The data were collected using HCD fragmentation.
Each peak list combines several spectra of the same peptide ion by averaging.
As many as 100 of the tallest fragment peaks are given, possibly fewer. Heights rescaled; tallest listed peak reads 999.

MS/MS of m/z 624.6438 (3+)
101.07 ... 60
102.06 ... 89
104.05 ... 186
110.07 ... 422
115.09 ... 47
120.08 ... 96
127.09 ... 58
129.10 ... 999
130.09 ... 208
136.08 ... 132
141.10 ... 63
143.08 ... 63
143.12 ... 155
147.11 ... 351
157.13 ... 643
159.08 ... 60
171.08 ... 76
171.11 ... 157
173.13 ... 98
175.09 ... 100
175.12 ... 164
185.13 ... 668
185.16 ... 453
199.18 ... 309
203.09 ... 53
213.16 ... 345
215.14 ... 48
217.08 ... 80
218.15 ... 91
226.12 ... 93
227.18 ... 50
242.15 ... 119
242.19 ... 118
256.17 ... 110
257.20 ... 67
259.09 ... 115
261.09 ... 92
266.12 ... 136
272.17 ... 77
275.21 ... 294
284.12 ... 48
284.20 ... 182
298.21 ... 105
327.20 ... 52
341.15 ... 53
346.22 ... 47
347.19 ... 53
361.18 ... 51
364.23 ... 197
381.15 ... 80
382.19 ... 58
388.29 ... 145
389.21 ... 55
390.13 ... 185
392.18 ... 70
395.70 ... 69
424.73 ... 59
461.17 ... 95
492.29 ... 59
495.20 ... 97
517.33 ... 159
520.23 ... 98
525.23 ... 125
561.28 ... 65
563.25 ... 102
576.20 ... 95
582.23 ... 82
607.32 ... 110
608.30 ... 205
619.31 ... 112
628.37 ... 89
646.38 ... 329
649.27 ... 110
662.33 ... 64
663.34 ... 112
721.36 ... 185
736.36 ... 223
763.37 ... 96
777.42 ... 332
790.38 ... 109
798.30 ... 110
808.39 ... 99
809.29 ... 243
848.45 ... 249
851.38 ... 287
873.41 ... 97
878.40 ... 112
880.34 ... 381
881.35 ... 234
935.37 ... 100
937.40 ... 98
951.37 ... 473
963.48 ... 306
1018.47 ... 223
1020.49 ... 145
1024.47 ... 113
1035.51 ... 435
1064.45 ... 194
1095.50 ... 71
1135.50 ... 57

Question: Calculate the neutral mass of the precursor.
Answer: Result 1870.910 Da; calc: (m/z − 1.00728) × 3.

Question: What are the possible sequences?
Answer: LIHQDNSTDAMEEIKK
Probability: 0.99

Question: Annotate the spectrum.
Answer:
147.11: y1
275.21: y2
388.29: y3
517.33: y4
646.38: y5
777.42: y6
389.21: y6 2+
848.45: y7
424.73: y7 2+
963.48: y8
227.18: b2
364.23: b3
492.29: b4
607.32: b5
721.36: b6
361.18: b6 2+
808.39: b7
1024.47: b9
1095.50: b10
129.10: y1-H2O
130.09: y1-NH3
257.20: y2-H2O
628.37: y5-H2O
346.22: b3-H2O
790.38: b7-H2O
395.70: b7-H2O 2+
199.18: a2
381.15: int. HQD
390.13: int. MEE
461.17: int. AMEE
495.20: int. HQDN
101.07: Q immonium
102.06: E immonium
104.05: M immonium
110.07: H immonium

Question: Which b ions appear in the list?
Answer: b2, b3, b4, b5, b6, b7, b9 and b10.